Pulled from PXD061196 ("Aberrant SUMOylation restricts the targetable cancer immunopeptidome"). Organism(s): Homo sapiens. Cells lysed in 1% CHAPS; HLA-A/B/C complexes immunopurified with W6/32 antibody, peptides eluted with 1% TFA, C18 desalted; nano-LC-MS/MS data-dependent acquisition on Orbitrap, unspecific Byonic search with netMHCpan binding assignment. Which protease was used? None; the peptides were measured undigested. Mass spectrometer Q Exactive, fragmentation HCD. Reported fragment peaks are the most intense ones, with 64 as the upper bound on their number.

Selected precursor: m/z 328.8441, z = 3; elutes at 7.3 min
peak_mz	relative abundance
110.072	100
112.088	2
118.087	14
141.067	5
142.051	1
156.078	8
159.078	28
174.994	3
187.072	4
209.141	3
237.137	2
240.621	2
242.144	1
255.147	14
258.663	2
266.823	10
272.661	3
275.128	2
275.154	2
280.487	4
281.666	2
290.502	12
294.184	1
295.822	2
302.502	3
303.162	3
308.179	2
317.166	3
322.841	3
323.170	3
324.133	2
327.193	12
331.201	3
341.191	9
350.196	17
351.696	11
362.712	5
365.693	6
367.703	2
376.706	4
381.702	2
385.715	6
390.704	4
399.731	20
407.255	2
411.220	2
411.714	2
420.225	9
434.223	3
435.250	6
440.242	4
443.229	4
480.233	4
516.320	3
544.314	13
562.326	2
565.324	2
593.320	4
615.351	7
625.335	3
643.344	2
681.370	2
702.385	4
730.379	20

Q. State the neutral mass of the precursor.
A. 983.510 Da, from (m/z − 1.00728) × 3.

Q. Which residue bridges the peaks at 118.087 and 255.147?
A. The residue mass of histidine (H) is 137.059, which matches the gap of 137.060.

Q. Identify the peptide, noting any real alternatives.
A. DAHRLHHV (confidence 99%)

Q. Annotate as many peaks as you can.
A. immonium H (110.072) | immonium R-NH3 (112.088) | y1 (118.087) | a2 (159.078) | b2 (187.072) | y2-H2O (237.137) | b4^2 (240.621) | y2 (255.147) | y6^3 (266.823) | int HH (275.128) | y7^3 (290.502) | prec-H2O^3 (322.841) | prec-NH3^3 (323.170) | b3 (324.133) | y5^2 (331.201) | b6^2 (365.693) | y6^2 (399.731) | int HRL (407.255) | b7^2 (434.223) | y7^2 (435.250) | b4 (480.233) | int HRLH (544.314) | a5 (565.324) | b5 (593.320) | a6 (702.385) | b6 (730.379)